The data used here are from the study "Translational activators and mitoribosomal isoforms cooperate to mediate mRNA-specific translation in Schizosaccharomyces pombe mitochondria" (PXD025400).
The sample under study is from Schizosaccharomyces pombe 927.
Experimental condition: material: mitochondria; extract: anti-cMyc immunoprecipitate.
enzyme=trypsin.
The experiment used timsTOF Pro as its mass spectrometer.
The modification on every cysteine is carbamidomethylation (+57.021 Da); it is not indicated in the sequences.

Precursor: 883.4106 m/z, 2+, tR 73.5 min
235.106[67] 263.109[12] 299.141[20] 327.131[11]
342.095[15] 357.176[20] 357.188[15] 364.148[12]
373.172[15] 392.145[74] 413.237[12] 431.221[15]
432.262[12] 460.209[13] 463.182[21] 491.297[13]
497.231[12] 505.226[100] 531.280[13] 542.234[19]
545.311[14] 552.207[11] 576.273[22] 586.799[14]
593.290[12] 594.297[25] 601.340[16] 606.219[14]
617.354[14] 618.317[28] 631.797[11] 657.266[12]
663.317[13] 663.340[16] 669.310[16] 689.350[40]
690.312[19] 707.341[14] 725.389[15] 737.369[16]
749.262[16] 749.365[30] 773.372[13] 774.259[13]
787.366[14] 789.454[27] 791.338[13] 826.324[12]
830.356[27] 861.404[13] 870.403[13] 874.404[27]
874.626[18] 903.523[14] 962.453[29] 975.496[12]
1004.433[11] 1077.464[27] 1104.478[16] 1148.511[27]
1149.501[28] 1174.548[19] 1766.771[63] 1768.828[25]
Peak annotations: y9 962.453, y10 1077.464, y11 1148.511, b3 392.145, b4 505.226, b5 618.317, b6 689.350, b8 861.404, b10 1104.478, y7-NH3 773.372, a2 235.106, a3 364.148, prec-H2O^2 874.404, int(LADG) 357.176, int(ILAD) 413.237
Candidate peptides:
  DFEILADGDQTEVGEK (0.90)
Molecular formula: C75H116N18O31
Theoretical neutral mass: 1764.8054 Da
Precursor mass error: +0.7 ppm
Cleavages seen: 7 of 15
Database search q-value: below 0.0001
Observed mass: 1764.807 Da
Residues whose order the peaks leave open: D1-E3, D9-Q10, T11-K16